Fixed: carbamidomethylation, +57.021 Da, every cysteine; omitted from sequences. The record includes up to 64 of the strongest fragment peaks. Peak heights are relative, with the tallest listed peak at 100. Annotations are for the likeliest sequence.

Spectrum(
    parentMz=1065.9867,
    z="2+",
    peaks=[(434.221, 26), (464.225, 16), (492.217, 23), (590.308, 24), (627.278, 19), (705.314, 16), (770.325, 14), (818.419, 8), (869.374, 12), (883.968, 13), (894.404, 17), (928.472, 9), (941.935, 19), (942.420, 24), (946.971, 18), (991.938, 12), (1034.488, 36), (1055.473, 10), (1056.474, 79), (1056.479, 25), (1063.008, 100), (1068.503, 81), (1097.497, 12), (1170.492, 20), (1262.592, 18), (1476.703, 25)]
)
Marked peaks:
mz,ion
434.22,y4
590.31,y6 +GV
818.42,y7 +K(succ)
1034.49,y9 +SE
1262.59,y11 +DL
1476.70,y13 +DV
941.94,y16++ +GWY
492.22,b4
770.33,b6 +YD
869.37,b7 +V
1097.50,b9 +DL
464.23,a4
Shortlist:
  FTGWYDVDLSEK(succ)GVSEAK: 90%
Mods: succinylation on K12
Elemental formula: C96H139N21O34
Explained intensity: 35%
Observed mass: 2129.959 Da

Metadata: Cleavage enzyme: trypsin.